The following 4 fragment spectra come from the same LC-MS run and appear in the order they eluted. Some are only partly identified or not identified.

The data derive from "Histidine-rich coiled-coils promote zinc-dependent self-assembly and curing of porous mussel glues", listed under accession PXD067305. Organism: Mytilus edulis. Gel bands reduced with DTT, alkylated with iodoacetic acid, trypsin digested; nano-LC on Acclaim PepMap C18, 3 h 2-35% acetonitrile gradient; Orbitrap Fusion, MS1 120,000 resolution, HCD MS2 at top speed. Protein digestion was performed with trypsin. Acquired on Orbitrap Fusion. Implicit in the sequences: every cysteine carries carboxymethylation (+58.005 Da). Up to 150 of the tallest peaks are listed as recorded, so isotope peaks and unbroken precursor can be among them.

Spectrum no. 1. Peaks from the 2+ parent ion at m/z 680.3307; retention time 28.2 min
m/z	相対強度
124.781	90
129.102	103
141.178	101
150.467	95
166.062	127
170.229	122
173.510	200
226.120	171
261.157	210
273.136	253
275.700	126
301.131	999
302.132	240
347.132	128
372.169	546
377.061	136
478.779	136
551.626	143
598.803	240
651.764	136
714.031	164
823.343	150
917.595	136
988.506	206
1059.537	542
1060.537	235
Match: YHAIDQ(+0.98)EQINK, 0.45; or YHAIDQEQ(+0.98)INK, 0.35
The peaks do not settle the modification site.
What each peak is, assuming the first: 301.131 = b2, 372.169 = b3, 1059.537 = y9, 273.136 = a2, 598.803 = y10²⁺, 302.132 = b2 13C, 1060.537 = y9 13C, 261.157 = y2, 988.506 = y8, 129.102 = y1-H2O

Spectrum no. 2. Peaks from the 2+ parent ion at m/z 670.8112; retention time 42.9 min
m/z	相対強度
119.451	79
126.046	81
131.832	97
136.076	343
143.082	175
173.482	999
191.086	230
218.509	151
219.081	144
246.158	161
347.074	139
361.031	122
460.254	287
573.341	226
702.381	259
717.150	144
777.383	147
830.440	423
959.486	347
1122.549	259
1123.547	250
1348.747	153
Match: SMYEQELAE(+14.02)AR, 0.85
What each peak is: 830.440 = y7, 959.486 = y8, 136.076 = imm Y, 460.254 = y4, 1122.549 = y9, 702.381 = y6, 1123.547 = y9 13C, 191.086 = a2, 573.341 = y5, 246.158 = y2, 219.081 = b2

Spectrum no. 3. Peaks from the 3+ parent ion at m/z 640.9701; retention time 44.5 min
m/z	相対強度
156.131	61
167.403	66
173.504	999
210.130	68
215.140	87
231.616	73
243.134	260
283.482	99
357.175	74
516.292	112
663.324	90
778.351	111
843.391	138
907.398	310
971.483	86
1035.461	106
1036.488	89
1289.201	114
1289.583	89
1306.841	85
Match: LEIQN(+0.98)SSIQEDM(+15.99)NNLR, 0.70; or LEIQ(+0.98)NSSIQEDM(+15.99)NNLR, 0.15
What each peak is, assuming the first: 907.398 = y7, 243.134 = b2, 516.292 = y4, 778.351 = y6, 1035.461 = y8, 663.324 = y5, 215.140 = a2, 357.175 = IQN(+0.98) internal

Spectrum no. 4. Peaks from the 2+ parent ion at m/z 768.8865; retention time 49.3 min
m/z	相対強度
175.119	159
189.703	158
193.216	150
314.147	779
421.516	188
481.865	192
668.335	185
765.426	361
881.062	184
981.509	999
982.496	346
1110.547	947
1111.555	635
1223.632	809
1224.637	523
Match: NAQLESQ(+0.98)YNSLLR, 0.85
What each peak is: 981.509 = y8, 1110.547 = y9, 1223.632 = y10, 314.147 = b3, 1111.555 = y9 13C, 1224.637 = y10 13C, 765.426 = y6, 175.119 = y1